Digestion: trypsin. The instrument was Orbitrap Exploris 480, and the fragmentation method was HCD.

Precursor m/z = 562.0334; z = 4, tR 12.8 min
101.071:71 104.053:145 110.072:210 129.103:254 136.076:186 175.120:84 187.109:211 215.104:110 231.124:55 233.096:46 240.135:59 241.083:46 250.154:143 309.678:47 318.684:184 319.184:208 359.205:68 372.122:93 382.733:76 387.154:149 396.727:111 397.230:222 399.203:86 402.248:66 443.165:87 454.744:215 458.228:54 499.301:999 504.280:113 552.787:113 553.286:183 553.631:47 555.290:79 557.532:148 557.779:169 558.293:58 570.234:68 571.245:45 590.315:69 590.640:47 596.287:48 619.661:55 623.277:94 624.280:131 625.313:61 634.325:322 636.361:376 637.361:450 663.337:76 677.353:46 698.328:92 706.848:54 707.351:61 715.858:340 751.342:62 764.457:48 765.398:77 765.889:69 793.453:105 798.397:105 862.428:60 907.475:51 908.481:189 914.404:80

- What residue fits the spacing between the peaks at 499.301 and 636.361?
  The residue mass of histidine (H) is 137.059, which matches the gap of 137.060.

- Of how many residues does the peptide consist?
  The peptide has 20 residues.

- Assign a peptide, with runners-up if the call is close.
  1. QEMAQKVYGTTEDKHPGVAR - 99%

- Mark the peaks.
  - a(1), 101.07
- M immonium, 104.05
- H immonium, 110.07
- Y immonium, 136.08
- y(1), 175.12
- b(2)-NH3, 241.08
- y(5)^2, 250.15
- y(6)^2, 318.68
- b(3)-NH3, 372.12
- y(7)^2, 382.73
- b(7)-H2O^2, 399.20
- y(4), 402.25
- b(4)-NH3, 443.17
- y(5), 499.30
- y(10)^2, 555.29
- prec-H2O^4, 557.53
- prec-NH3^4, 557.78
- b(5)-H2O, 570.23
- y(17)^3, 619.66
- y(12)-H2O^2, 625.31
- y(12)^2, 634.33
- y(6), 636.36
- y(18)^3, 663.34
- b(6)-H2O, 698.33
- y(13)-H2O^2, 706.85
- y(13)-NH3^2, 707.35
- y(13)^2, 715.86
- y(7), 764.46
- y(14)^2, 765.40